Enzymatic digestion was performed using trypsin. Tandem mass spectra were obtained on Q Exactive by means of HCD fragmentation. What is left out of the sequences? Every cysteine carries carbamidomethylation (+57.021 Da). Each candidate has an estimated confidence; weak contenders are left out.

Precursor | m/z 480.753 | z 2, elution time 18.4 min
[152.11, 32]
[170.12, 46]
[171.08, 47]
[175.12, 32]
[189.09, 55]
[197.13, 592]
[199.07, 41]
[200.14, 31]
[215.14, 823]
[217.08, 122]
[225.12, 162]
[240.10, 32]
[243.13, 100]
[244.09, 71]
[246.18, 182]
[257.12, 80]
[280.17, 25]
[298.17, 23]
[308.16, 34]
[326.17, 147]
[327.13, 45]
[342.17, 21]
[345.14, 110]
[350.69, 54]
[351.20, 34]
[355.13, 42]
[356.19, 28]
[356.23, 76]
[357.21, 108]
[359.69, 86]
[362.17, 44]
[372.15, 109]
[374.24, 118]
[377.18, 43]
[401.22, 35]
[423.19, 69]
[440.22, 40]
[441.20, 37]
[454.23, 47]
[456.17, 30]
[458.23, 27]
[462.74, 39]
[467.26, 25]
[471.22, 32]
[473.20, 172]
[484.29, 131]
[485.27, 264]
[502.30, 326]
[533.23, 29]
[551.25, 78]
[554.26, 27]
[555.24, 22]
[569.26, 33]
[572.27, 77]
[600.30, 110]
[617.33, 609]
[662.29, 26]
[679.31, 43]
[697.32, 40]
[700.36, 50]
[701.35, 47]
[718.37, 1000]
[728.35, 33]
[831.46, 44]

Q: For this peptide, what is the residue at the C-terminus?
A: It is lysine (K).

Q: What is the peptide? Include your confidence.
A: ELTDQQVK
How sure: 99%
Alternative assignments: none

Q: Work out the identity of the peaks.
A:
- internal-TD-CO, 189.09
- internal-TD-H2O, 199.07
- a2, 215.14
- internal-TD, 217.08
- b2-H2O, 225.12
- b2, 243.13
- internal-DQ, 244.09
- y2, 246.18
- internal-QQ, 257.12
- b3-H2O, 326.17
- internal-TDQ-H2O, 327.13
- internal-TDQ, 345.14
- y6-H2O++, 350.69
- internal-QQV, 356.19
- y3-H2O, 356.23
- y3-NH3, 357.21
- y6++, 359.69
- internal-DQQ, 372.15
- y3, 374.24
- b4-H2O, 441.20
- internal-LTDQ, 458.23
- internal-DQQV, 471.22
- internal-TDQQ, 473.20
- y4-H2O, 484.29
- y4-NH3, 485.27
- y4, 502.30
- y5-NH3, 600.30
- y5, 617.33
- b6-H2O, 697.32
- y6-H2O, 700.36
- y6, 718.37
- y7, 831.46

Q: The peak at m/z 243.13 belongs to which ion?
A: Peak at m/z 243.13, assigned b2: the first 2 residues (EL), charge 1+.

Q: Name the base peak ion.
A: At m/z 718.37: y6, corresponding to the last 6 residues (TDQQVK), charge 1+.